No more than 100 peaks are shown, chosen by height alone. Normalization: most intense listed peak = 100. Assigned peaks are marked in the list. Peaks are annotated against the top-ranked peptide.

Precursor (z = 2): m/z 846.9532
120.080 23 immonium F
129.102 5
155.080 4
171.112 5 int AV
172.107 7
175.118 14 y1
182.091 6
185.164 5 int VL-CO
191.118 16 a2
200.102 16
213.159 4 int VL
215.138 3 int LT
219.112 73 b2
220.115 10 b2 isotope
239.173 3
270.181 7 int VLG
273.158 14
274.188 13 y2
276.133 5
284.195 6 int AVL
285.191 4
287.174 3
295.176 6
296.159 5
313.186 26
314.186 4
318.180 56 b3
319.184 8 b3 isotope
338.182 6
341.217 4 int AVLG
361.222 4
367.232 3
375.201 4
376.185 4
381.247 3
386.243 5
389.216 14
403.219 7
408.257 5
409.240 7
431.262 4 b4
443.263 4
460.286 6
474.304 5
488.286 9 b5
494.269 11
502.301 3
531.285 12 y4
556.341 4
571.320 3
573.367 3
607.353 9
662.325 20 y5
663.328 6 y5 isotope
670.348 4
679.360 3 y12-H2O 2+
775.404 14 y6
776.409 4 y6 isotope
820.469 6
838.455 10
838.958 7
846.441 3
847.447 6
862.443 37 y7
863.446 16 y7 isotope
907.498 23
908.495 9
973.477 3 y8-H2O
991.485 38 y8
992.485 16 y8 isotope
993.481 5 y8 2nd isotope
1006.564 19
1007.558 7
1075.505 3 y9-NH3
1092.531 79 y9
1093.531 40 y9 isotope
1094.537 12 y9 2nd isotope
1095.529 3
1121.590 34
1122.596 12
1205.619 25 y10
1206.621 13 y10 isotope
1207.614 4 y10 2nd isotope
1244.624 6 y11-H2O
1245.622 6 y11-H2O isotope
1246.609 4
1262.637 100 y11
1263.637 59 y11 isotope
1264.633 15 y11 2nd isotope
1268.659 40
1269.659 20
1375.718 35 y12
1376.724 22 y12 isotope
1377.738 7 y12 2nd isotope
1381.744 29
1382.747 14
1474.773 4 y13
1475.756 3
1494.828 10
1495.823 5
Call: FAVLGLTESLMQEVR
Confidence in the match: 99%
Next best: n/a
Molecular formula: C75H125N19O23S
Mass error: +0.1 ppm
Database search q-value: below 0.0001
Order not shown by the fragments: F1-A2, Q12-E13

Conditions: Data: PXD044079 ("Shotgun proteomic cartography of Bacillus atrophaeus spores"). The sample was obtained from Bacillus atrophaeus ATCC 9372. Recorded for this sample: strain: ATCC 9372; material: spores; extract: SDS-PAGE single band, trypsin digest. Digestion enzyme: trypsin. Data acquired on Q Exactive HF.